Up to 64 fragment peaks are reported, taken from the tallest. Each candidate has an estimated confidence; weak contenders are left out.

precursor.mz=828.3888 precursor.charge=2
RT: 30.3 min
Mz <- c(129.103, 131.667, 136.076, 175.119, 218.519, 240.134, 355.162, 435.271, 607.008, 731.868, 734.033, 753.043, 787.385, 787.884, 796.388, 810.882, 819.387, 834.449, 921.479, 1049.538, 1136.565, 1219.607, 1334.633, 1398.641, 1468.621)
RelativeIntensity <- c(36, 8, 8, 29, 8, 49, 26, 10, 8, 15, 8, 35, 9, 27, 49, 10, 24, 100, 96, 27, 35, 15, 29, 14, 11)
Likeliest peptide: EKDM[+15.9949]SQSPTSNFIR (prob. 99%)
Mods: oxidation on M4
Formula: C68H110N20O26S
Theoretical neutral mass: 1654.7621 Da
Precursor mass error: +0.6 ppm
Backbone bonds with an ion: 7 of 13
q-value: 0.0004
Measured neutral mass: 1654.763 Da
Peak annotations: 175.119 is y1 | 435.271 is y3 | 834.449 is y7 | 921.479 is y8 | 1049.538 is y9 | 1136.565 is y10 | 1398.641 is y12 | 1219.607 is y11-CH4SO | 1334.633 is y12-CH4SO | 240.134 is b2-H2O | 355.162 is b3-H2O | 796.388 is precursor-CH4SO++ | 819.387 is precursor-H2O++

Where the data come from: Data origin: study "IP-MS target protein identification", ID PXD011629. Conditions of this sample: material: SDS-PAGE gel band of immunoprecipitate; treatment: immunoprecipitation with monoclonal antibody; extract: antibody pull-down, in-gel digest. Proteins were digested with trypsin. Fragmentation: HCD.